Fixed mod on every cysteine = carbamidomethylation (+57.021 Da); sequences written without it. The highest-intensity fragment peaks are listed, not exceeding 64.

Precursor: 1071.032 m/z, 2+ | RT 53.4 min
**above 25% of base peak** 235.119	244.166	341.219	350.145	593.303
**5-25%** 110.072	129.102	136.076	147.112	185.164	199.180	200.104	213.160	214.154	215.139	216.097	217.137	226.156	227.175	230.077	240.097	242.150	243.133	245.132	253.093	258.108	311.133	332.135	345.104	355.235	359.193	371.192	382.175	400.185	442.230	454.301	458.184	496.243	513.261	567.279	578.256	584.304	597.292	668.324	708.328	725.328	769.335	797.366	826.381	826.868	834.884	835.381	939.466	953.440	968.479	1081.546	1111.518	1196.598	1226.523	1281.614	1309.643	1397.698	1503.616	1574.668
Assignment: LVQLIAYNDWQETYEQK, probability 99%
Mods: none
Chemical formula: C98H145N23O31
Calculated mass: 2140.0477 Da
Bonds covered: 11 of 16
Measured neutral mass: 2140.049 Da
Stretches of unproven order: L1-V2, Y7-N8, W10-Q11, Y14-Q16
What each peak is: 129.102 y1-H2O; 136.076 immonium Y; 147.112 y1; 185.164 a2; 213.160 b2; 341.219 b3; 355.235 int QLI; 454.301 b4; 567.279 y4; 668.324 y5; 797.366 y6; 835.381 y13-H2O++; 1111.518 y8; 1226.523 y9; 1503.616 y11; 1574.668 y12

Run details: Peptides were produced with trypsin as the protease. Fragment spectra were generated by HCD and measured on Q Exactive.